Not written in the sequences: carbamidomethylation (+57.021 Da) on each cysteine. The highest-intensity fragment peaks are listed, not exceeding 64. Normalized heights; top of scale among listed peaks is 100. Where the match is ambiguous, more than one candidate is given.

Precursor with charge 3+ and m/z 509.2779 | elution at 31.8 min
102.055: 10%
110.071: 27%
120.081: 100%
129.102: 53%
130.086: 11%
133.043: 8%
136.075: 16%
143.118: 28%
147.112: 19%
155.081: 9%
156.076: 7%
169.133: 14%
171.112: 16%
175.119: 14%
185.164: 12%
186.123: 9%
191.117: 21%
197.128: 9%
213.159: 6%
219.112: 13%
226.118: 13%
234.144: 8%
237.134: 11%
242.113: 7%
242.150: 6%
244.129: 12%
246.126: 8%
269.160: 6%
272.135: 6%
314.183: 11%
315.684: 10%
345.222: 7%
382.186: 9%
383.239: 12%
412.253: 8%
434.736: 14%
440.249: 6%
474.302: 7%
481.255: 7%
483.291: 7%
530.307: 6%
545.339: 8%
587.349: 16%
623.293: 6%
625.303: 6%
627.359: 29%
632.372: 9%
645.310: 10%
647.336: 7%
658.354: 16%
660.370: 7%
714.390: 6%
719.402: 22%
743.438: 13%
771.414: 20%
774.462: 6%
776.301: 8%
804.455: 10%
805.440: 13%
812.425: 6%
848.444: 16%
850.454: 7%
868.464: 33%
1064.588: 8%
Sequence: FADKPVPGSPFHVK
Probability: 99%
Alternatives: -
Modifications: none | Chemical formula: C73H108N18O18 | Mass error: +1.9 ppm | Backbone bonds with an ion: 9 of 13 | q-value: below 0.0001 | Protein match: Filamin-A-like (LOC116305872, A0A6P8IWE9)
Labelled peaks: 110.071 [imm. H], 120.081 [imm. F], 129.102 [y1-H2O], 130.086 [y1-NH3], 147.112 [y1], 155.081 [PG internal], 169.133 [PV-CO internal], 191.117 [a2], 197.128 [PV internal], 219.112 [b2], 237.134 [HV internal], 242.113 [PGS internal], 244.129 [DK internal], 314.183 [y5++], 382.186 [PFH internal], 383.239 [y3], 434.736 [y8++], 440.249 [DKPV internal], 481.255 [PFHV internal], 530.307 [y4], 623.293 [PGSPFH internal], 627.359 [y5], 658.354 [b6], 714.390 [y6], 771.414 [y7], 812.425 [b8], 850.454 [y8-H2O], 868.464 [y8], 1064.588 [y10]

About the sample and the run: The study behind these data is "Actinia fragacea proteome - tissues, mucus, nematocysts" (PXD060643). Organism(s): Actinia fragacea. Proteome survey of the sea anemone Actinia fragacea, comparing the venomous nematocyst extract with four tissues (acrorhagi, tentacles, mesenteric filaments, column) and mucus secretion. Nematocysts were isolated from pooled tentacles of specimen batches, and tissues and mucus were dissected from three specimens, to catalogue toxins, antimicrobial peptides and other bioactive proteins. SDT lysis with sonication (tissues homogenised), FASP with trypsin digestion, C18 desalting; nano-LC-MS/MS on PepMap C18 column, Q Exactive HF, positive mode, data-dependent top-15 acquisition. Sample conditions: material: nematocysts; extract: SDT buffer protein extract, trypsin digest. Enzyme: trypsin. The spectra were recorded on Q Exactive HF.